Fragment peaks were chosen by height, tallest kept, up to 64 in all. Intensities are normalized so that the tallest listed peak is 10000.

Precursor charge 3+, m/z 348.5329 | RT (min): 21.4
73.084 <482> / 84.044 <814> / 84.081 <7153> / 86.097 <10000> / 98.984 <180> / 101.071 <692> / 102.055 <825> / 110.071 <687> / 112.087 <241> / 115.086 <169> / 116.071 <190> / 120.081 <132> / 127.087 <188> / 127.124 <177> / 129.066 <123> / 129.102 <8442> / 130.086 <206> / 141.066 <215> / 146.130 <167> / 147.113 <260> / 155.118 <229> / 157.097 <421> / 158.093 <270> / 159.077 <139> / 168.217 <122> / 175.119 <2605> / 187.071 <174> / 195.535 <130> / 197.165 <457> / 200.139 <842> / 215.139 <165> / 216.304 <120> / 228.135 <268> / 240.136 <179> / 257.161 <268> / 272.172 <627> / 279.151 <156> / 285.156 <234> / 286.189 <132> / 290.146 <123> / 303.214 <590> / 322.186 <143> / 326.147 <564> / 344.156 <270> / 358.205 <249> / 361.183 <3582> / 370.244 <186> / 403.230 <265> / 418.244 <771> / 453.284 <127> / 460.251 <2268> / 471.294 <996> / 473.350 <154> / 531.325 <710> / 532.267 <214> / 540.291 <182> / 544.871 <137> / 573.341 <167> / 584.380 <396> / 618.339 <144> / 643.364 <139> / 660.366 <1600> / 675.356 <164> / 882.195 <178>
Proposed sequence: [+57.0215]-VAGVELDRK
Probability correct: 75%
Other contenders: none close
Peaks accounted for: 84.04 [imm(E-H2O)] | 84.08 [imm(K-NH3)] | 86.10 [imm(L/I)] | 101.07 [int. AG-CO] | 102.06 [imm(E)] | 112.09 [imm(R-NH3)] | 129.07 [int. AG] | 129.10 [a1] | 130.09 [y1-NH3] | 147.11 [y1] | 157.10 [b1] | 200.14 [a2] | 228.14 [b2] | 257.16 [a3] | 285.16 [b3] | 286.19 [y2-NH3] | 303.21 [y2] | 418.24 [y3] | 531.33 [y4] | 660.37 [y5]

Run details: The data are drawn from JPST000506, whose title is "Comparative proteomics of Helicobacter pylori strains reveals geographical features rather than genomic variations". Experimental condition: organism: Helicobacter pylori. The protease used was trypsin.